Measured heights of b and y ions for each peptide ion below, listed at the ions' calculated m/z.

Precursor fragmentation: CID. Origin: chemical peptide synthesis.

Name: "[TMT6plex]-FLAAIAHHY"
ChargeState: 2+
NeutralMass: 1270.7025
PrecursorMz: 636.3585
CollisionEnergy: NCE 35
Mz: [319.140, 377.239, 456.199, 477.292, 490.323, 527.236, 545.822, 561.360, 711.357, 745.481, 782.394, 816.518, 895.478, 953.577]
RelativeIntensity: [40, 5, 8, 44, 6, 6, 100, 17, 2, 28, 3, 81, 3, 69]
label: ["y2", "b1", "y3", "b7^2+", "b2", "y4", "b8^2+", "b3", "y6", "b5", "y7", "b6", "y8", "b7"]

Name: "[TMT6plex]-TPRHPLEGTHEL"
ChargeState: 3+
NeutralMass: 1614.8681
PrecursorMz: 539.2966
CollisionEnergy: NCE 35
Mz: [261.145, 292.690, 331.218, 361.219, 398.203, 428.271, 448.230, 466.287, 499.251, 516.759, 530.809, 556.273, 559.319, 584.372, 609.843, 643.336, 678.373, 685.315, 721.431, 742.894]
RelativeIntensity: [2, 4, 2, 4, 4, 8, 2, 6, 2, 8, 23, 2, 4, 2, 37, 2, 100, 2, 2, 17]
label: ["y2", "b3^2+", "b1", "b4^2+", "y3", "b2", "y8^2+", "b6^2+", "y4", "y9^2+", "b7^2+", "y5", "b8^2+", "b3", "b9^2+", "y11^2+", "b10^2+", "y6", "b4", "b11^2+"]

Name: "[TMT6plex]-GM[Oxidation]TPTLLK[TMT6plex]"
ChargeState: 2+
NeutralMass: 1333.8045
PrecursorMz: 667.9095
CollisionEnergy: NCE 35
Mz: [287.192, 376.276, 400.776, 434.227, 451.300, 489.360, 535.275, 602.444, 703.492, 733.375, 800.544, 846.459, 901.592, 959.543, 1048.627]
RelativeIntensity: [11, 60, 1, 14, 2, 35, 38, 21, 3, 5, 100, 15, 19, 34, 5]
label: ["b1", "y1", "y5^2+", "b2", "y6^2+", "y2", "b3", "y3", "y4", "b5", "y5", "b6", "y6", "b7", "y7"]

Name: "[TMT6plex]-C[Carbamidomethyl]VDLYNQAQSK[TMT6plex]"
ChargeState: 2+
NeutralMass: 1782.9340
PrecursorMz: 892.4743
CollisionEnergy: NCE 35
Mz: [376.276, 390.201, 463.308, 489.269, 591.366, 604.296, 662.403, 697.878, 717.380, 790.462, 880.444, 904.505, 994.487, 1067.568, 1122.545, 1180.652, 1193.582, 1295.679, 1321.641, 1394.748, 1408.673]
RelativeIntensity: [16, 17, 18, 16, 14, 100, 22, 2, 22, 14, 15, 22, 15, 23, 17, 68, 11, 21, 13, 10, 7]
label: ["y1", "b1", "y2", "b2", "y3", "b3", "y4", "y10^2+", "b4", "y5", "b5", "y6", "b6", "y7", "b7", "y8", "b8", "y9", "b9", "y10", "b10"]

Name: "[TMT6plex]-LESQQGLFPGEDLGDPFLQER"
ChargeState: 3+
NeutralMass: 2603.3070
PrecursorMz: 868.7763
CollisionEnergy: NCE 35
Mz: [304.162, 343.254, 395.216, 432.220, 472.297, 537.783, 545.304, 559.329, 595.296, 659.817, 687.387, 688.328, 692.373, 789.425, 810.389, 815.446, 872.468, 895.441, 904.452, 959.471, 961.474, 985.552, 1023.500, 1067.016, 1074.558, 1131.537, 1132.620, 1189.585, 1229.673, 1318.627, 1375.649, 1415.737, 1472.702, 1530.764, 1619.770, 1815.896]
RelativeIntensity: [4, 3, 4, 11, 5, 1, 8, 3, 1, 6, 6, 3, 3, 37, 24, 9, 9, 5, 22, 3, 34, 43, 3, 4, 5, 6, 100, 10, 1, 3, 1, 1, 28, 1, 4, 5]
label: ["y2", "b1", "y6^2+", "y3", "b2", "y9^2+", "y4", "b3", "y10^2+", "y11^2+", "b4", "y12^2+", "y5", "y6", "y14^2+", "b5", "b6", "y16^2+", "y7", "y17^2+", "y8", "b7", "y18^2+", "y19^2+", "y9", "y20^2+", "b8", "y10", "b9", "y11", "y12", "b11", "y13", "b12", "y14", "b15"]

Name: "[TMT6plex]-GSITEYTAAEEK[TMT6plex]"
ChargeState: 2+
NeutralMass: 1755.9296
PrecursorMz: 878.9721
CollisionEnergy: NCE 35
Mz: [287.192, 374.224, 376.276, 487.308, 505.318, 588.355, 634.361, 635.822, 692.364, 705.398, 717.398, 735.880, 776.435, 981.509, 1040.546, 1052.546, 1123.583, 1169.589, 1252.626, 1270.636, 1381.668, 1383.720]
RelativeIntensity: [10, 24, 63, 42, 60, 29, 40, 8, 2, 64, 100, 5, 64, 41, 67, 31, 34, 27, 47, 53, 38, 19]
label: ["b1", "b2", "y1", "b3", "y2", "b4", "y3", "y9^2+", "y10^2+", "y4", "b5", "y11^2+", "y5", "b7", "y7", "b8", "b9", "y8", "b10", "y9", "b11", "y10"]

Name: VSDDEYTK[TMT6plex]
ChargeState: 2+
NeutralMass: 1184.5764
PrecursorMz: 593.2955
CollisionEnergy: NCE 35
Mz: [187.108, 302.135, 376.276, 385.218, 417.162, 442.732, 477.323, 500.245, 543.761, 546.204, 640.387, 709.268, 769.429, 810.315, 884.456, 999.483]
RelativeIntensity: [1, 1, 58, 1, 14, 6, 100, 5, 10, 39, 69, 23, 13, 20, 10, 7]
label: ["b2", "b3", "y1", "y4^2+", "b4", "y5^2+", "y2", "y6^2+", "y7^2+", "b5", "y3", "b6", "y4", "b7", "y5", "y6"]

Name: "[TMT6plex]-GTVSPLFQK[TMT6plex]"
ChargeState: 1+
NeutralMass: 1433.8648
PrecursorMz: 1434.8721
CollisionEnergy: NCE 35
Mz: [487.308, 504.334, 574.340, 651.403, 671.393, 764.487, 784.477, 861.540, 931.545, 948.572, 1047.640, 1059.604, 1148.688]
RelativeIntensity: [13, 12, 23, 24, 2, 4, 27, 100, 42, 76, 16, 66, 17]
label: ["b3", "y2", "b4", "y3", "b5", "y4", "b6", "y5", "b7", "y6", "y7", "b8", "y8"]

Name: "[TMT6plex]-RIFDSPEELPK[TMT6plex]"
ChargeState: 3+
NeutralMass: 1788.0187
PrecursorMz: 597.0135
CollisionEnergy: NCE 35
Mz: [237.168, 323.716, 376.276, 381.229, 424.745, 471.279, 473.328, 537.793, 572.308, 586.413, 602.314, 646.424, 658.856, 707.382, 715.455, 761.451, 844.498, 848.483, 941.551, 1028.583, 1074.578, 1203.621, 1316.705]
RelativeIntensity: [7, 1, 11, 60, 8, 2, 100, 22, 1, 10, 49, 3, 83, 2, 8, 7, 2, 3, 5, 16, 2, 5, 3]
label: ["y2^2+", "b3^2+", "y1", "b4^2+", "b5^2+", "y6^2+", "y2", "b7^2+", "y8^2+", "y3", "b8^2+", "b3", "b9^2+", "b10^2+", "y4", "b4", "y5", "b5", "y6", "y7", "b7", "b8", "b9"]

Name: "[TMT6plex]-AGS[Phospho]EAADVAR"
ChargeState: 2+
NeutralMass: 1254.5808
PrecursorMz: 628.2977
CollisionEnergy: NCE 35
Mz: [246.156, 301.207, 345.224, 358.229, 460.251, 525.227, 531.289, 602.326, 654.270, 725.307, 731.368, 796.344, 898.367, 911.371, 955.388, 1010.439, 1081.476]
RelativeIntensity: [7, 7, 100, 5, 16, 3, 18, 32, 5, 14, 58, 13, 2, 68, 2, 12, 12]
label: ["y2", "b1", "y3", "b2", "y4", "b3", "y5", "y6", "b4", "b5", "y7", "b6", "y8", "b7", "y9", "b8", "b9"]

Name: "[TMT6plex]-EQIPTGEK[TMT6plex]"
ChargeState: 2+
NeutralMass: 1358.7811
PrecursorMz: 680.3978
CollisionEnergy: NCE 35
Mz: [359.213, 376.276, 487.271, 501.295, 505.318, 562.340, 600.355, 663.387, 697.408, 760.440, 798.456, 855.477, 873.524, 984.520, 1001.583]
RelativeIntensity: [13, 15, 44, 7, 2, 6, 63, 3, 1, 100, 3, 2, 11, 13, 7]
label: ["b1", "y1", "b2", "y7^2+", "y2", "y3", "b3", "y4", "b4", "y5", "b5", "b6", "y6", "b7", "y7"]

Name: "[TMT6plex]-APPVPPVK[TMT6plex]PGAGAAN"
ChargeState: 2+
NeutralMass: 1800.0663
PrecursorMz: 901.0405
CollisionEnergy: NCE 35
Mz: [301.207, 398.260, 495.313, 557.268, 594.381, 604.353, 622.910, 671.437, 691.434, 699.947, 735.466, 750.940, 788.487, 799.495, 835.014, 914.526, 1110.647, 1207.700, 1244.813, 1403.821, 1500.874]
RelativeIntensity: [12, 1, 1, 5, 25, 11, 16, 2, 4, 2, 9, 100, 17, 11, 34, 2, 1, 47, 12, 2, 10]
label: ["b1", "b2", "b3", "y7", "b4", "y11^2+", "b8^2+", "b9^2+", "b5", "b10^2+", "b11^2+", "y14^2+", "b6", "b13^2+", "b14^2+", "y8", "y10", "y11", "b8", "y13", "y14"]